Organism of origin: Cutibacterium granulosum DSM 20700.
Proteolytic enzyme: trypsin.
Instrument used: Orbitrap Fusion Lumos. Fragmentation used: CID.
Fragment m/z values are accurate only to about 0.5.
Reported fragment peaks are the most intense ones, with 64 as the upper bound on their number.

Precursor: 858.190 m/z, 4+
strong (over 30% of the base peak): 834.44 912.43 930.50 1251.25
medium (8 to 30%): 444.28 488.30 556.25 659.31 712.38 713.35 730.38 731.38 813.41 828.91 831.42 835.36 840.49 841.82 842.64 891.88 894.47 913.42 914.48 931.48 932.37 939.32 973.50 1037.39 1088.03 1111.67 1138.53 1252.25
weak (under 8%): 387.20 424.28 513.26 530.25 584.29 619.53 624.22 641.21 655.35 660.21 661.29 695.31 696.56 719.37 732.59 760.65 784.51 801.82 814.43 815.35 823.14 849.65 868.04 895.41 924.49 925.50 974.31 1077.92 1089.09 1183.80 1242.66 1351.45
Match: AEGADSQATVPQTTQYVYQAHPLDKIEIISR, probability 99%
Molecular formula: C150H237N41O51
Monoisotopic mass: 3428.7212 Da
Bond coverage: 12 of 30
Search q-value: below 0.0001
Protein's organism: Cutibacterium granulosum
Interpreted peaks:
m/z 834.44: y21^3
m/z 930.50: b10
m/z 912.43: b10-H2O
m/z 730.38: b8
m/z 973.50: y8 or y16^2
m/z 1037.39: y17^2
m/z 813.41: b9-H2O
m/z 712.38: b8-H2O
m/z 931.48: b10 M+1
m/z 891.88: y15^2
m/z 1088.03: y18^2
m/z 659.31: b7
m/z 1138.53: b12-NH3 or y19^2
m/z 831.42: b9
m/z 488.30: y4
m/z 731.38: b8 M+1
m/z 840.49: y7-H2O
m/z 444.28: b5
m/z 1183.80: y10
m/z 660.21: b7 M+1
m/z 641.21: b7-H2O
m/z 696.56: y12^2
m/z 513.26: b6-H2O
m/z 760.65: y13^2